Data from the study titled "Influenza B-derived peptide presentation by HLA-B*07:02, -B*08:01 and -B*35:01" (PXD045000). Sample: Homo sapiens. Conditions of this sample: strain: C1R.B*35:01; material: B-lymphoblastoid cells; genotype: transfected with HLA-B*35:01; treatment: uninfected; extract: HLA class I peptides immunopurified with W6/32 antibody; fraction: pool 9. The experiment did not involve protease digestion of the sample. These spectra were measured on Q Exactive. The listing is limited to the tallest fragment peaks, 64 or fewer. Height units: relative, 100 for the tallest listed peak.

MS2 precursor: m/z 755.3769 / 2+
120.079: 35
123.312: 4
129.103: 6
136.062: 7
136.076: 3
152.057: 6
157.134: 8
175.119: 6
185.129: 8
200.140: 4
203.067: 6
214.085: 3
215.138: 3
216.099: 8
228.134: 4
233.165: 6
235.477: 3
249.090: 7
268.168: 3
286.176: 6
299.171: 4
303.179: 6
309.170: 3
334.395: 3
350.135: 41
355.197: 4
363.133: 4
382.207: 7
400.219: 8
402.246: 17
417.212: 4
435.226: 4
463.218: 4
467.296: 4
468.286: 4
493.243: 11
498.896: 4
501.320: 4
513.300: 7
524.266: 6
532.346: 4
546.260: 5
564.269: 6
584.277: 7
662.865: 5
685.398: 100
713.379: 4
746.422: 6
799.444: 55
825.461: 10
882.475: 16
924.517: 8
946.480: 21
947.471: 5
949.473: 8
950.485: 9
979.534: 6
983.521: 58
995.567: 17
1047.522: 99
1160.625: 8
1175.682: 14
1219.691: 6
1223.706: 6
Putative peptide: SDFITM[+15.9949]NPSVVQR (0.99)
Modifications: oxidation on M6
Calculated mass: 1508.7293 Da
Error: +6.6 ppm
Cleavages seen: 10 of 12
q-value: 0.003
Precursor neutral mass: 1508.739 Da
Residues whose order the peaks leave open: S1-D2, P8-S9
Fragment assignments:
- 685.398: y6
- 1047.522: y9
- 983.521: y9-CH4SO
- 799.444: y7
- 350.135: b3
- 120.079: imm(F)
- 946.480: y8
- 402.246: y3
- 882.475: y8-CH4SO
- 1160.625: y10
- 400.219: y7^2
- 249.090: TM[+15.9949] internal
- 564.269: b5
- 175.119: y1
- 286.176: SVV internal
- 203.067: b2
- 524.266: y9^2
- 303.179: y2
- 546.260: b5-H2O
- 463.218: b4
- 363.133: TM[+15.9949]N internal
- 228.134: VQ internal
- 501.320: y4
- 200.140: VQ-CO internal
- 435.226: a4
- 215.138: IT internal
- 268.168: SVV-H2O internal